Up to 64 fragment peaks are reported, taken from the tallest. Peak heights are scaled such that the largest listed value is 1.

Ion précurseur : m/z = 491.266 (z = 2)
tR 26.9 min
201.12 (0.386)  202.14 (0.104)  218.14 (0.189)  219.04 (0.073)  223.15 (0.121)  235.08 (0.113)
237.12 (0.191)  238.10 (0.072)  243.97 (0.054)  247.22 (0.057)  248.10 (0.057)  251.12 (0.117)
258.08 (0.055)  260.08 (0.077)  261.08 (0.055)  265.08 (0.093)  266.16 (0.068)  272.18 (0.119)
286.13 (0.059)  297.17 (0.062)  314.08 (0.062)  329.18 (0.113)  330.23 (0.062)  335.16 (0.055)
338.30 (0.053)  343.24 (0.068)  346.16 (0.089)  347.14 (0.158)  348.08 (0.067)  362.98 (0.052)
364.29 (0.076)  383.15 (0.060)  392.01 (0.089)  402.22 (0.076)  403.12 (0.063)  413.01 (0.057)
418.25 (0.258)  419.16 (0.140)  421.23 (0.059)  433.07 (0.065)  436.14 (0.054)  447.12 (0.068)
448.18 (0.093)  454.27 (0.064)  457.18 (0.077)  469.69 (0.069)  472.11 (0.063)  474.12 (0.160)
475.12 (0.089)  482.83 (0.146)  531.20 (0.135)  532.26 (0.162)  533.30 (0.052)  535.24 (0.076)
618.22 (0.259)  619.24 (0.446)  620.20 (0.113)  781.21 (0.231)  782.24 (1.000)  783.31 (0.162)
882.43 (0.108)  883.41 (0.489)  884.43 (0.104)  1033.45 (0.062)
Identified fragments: [(218.14, "y2 +AK"), (347.14, "y3 +E"), (418.25, "y4 +A"), (531.20, "y5 +L"), (618.22, "y6 +S"), (882.43, "y8 +TY"), (201.12, "b2 +VT"), (364.29, "b3 +Y"), (329.18, "y3-H2O"), (346.16, "b3-H2O"), (433.07, "b4-H2O")]
Possible peptides:
* VTYSLAEAK, 99%
PTMs: none; Molecular formula: C44H72N10O15; Calculated mass: 980.5179 Da; Intensity explained: 23%; Protein match: tRNA nuclease WapA (wapA, Q07833); Location: 156-164; Taxon: Bacillus subtilis; Measured neutral mass: 980.517 Da; Order not fixed by the main ion series: A8-K9

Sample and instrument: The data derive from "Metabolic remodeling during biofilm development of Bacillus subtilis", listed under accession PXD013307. Taxon: Bacillus subtilis subsp. subtilis NCIB 3610 = ATCC 6051 = DSM 10. The sample: strain: NCIB 3610; material: pellicle biofilm cells; time: 32 h. Digestion was done with trypsin. Fragmentation type: HCD. Fragment tolerance: 0.5 m/z.